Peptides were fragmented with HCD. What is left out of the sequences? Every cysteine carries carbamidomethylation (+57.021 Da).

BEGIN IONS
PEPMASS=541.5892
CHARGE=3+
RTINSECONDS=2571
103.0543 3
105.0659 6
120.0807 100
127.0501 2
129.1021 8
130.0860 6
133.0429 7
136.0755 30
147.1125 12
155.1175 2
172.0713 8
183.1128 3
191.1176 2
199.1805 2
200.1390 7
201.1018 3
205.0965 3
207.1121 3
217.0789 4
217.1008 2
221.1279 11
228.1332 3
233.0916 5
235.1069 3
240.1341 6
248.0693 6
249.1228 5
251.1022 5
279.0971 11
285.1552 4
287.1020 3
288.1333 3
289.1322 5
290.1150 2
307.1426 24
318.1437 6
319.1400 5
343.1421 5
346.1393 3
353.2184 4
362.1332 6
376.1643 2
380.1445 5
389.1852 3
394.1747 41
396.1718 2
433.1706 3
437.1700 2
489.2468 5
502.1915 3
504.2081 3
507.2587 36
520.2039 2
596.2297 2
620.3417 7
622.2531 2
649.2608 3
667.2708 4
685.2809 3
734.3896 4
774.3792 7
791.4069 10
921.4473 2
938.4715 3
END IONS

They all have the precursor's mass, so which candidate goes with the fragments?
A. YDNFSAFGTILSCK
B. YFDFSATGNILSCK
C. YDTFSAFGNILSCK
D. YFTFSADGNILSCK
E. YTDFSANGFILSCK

It is C, YDTFSAFGNILSCK.

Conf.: 99%
Peak annotations: imm(F) = 120.0807; y_1-H2O = 129.1021; y_1-NH3 = 130.0860; imm(C(cam)) = 133.0429; imm(Y) = 136.0755; y_1 = 147.1125; internal-GN = 172.0713; internal-NI-CO = 200.1390; internal-FG = 205.0965; internal-FS-CO = 207.1121; internal-TF-CO = 221.1279; internal-NI = 228.1332; internal-FS = 235.1069; internal-SC = 248.0693; internal-TF = 249.1228; a_2 = 251.1022; b_2 = 279.0971; internal-GNI = 285.1552; y_2-H2O = 289.1322; y_2-NH3 = 290.1150; y_2 = 307.1426; internal-FGN = 319.1400; b_3-H2O = 362.1332; y_3-H2O = 376.1643; b_3 = 380.1445; y_3 = 394.1747; y_4-H2O = 489.2468; y_4 = 507.2587; b_5-H2O = 596.2297; y_5 = 620.3417; b_6-H2O = 667.2708; b_6 = 685.2809; y_6 = 734.3896; y_7-NH3 = 774.3792; y_7 = 791.4069; y_8-NH3 = 921.4473; y_8 = 938.4715